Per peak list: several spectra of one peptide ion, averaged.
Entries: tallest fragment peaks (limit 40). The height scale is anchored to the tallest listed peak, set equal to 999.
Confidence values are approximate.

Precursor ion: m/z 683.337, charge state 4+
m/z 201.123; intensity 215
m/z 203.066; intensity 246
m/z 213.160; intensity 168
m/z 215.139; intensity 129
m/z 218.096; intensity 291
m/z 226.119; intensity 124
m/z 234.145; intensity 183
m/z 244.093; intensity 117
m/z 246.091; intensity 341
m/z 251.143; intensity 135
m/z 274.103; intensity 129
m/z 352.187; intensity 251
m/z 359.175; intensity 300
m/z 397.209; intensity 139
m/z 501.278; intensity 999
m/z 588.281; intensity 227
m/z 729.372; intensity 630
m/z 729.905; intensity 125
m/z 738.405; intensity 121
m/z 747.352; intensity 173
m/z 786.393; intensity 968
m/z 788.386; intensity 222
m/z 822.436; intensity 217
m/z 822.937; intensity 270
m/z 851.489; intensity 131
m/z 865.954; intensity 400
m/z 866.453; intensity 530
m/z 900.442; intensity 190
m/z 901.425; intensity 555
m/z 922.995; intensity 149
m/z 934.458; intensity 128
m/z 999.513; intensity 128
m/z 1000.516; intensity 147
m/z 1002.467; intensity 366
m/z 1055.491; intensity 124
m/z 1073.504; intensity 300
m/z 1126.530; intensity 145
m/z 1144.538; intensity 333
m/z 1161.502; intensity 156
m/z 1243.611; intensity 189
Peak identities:
y4	501.278
y4^2	251.143
y6	729.372
y7	786.393
y8	901.425
y9	1002.467
y10	1073.504
y11	1144.538
y12	1243.611
y10-18	1055.491
y11-18	1126.530
int(LV)	213.160
int(IT)	215.139
int(PQ)	226.119
int(DGA)	244.093
int(TDG)	274.103
Best candidate: N(deam)MITGAAQMDGAILVVAATDGPMPQTR (confidence 0.60) or NMITGAAQ(deam)MDGAILVVAATDGPMPQTR (confidence 0.30)
Localization is not certain.

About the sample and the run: Organism: Escherichia coli. For these spectra the fragmentation method was HCD.